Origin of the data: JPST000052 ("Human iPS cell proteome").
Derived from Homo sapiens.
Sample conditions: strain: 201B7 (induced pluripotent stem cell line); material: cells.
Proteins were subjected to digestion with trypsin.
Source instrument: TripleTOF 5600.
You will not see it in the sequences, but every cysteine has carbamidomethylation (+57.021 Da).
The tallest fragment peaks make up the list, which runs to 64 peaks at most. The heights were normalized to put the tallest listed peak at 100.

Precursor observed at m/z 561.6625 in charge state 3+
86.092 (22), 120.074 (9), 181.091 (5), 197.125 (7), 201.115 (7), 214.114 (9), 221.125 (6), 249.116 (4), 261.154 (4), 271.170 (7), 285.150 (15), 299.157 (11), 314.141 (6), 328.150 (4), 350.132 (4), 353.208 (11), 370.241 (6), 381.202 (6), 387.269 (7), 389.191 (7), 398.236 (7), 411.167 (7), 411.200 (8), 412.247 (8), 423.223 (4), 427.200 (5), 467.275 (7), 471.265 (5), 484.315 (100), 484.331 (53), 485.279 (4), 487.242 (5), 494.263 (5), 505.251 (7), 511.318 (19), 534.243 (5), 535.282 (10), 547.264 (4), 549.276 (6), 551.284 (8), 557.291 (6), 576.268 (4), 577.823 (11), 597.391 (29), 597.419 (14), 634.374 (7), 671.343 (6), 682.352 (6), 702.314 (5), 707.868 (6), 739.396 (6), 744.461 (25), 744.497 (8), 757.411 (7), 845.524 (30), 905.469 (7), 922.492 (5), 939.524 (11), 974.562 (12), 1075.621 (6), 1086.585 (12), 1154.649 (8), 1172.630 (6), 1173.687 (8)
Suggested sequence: VNALLPTETFIPVIR (prob. 0.99)
Elemental formula: C79H131N19O21; Precursor error: -6.5 ppm; From protein: HEAT repeat-containing protein 1 (HEATR1, Q9H583); Organism: Homo sapiens; Observed mass: 1681.966 Da; Residues whose order the peaks leave open: V1-L4, V13-R15
What each peak is: 328.150 is internal PTE | 370.241 is y3-NH3 | 387.269 is y3 | 398.236 is b4 | 484.331 is y4 | 511.318 is b5 | 576.268 is internal PTETF | 577.823 is y10-H2O 2+ | 597.419 is y5 | 634.374 is y11-H2O 2+ | 845.524 is y7 | 922.492 is b9-NH3 | 939.524 is b9 | 974.562 is y8 | 1075.621 is y9 | 1086.585 is b10 | 1154.649 is y10-H2O